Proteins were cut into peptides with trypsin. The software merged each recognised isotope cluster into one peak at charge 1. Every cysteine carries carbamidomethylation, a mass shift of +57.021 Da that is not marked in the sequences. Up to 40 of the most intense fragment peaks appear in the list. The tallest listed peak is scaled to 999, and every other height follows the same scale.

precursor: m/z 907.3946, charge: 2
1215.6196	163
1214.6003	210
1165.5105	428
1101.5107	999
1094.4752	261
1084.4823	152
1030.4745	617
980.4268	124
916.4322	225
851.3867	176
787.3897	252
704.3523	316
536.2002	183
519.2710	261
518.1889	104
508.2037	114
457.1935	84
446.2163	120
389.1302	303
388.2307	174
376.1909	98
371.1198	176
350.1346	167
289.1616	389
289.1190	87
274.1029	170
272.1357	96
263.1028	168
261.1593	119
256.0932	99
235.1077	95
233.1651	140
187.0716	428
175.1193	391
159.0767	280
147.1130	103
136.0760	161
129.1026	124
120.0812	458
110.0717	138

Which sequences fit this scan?
DASDFLANEM[+15.9949]GQMVNR (prob. 99%)

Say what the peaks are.
imm. F = 120.0812 | a2+ = 159.0767 | y1+ = 175.1193 | b2+ = 187.0716 | internal FL-CO = 233.1651 | internal DF-CO = 235.1077 | b3-H2O+ = 256.0932 | internal FL = 261.1593 | internal DF = 263.1028 | y2-NH3+ = 272.1357 | b3+ = 274.1029 | y2+ = 289.1616 | internal SDF = 350.1346 | b4-H2O+ = 371.1198 | y3+ = 388.2307 | b4+ = 389.1302 | a5+ = 508.2037 | b5-H2O+ = 518.1889 | y4+ = 519.2710 | b5+ = 536.2002 | y6+ = 704.3523 | y7-CH4SO+ = 787.3897 | y7+ = 851.3867 | y8-CH4SO+ = 916.4322 | y8+ = 980.4268 | y9-CH4SO+ = 1030.4745 | y9+ = 1094.4752 | y10-CH4SO+ = 1101.5107 | y10+ = 1165.5105 | y11-CH4SO+ = 1214.6003

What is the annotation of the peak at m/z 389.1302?
You are looking at b4+ at m/z 389.1302, which corresponds to the first 4 residues (DASD), charge 1+.

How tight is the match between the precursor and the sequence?
Calc. m/z 907.3958, error -1.3 ppm.

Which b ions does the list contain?
b2, b3, b4 and b5.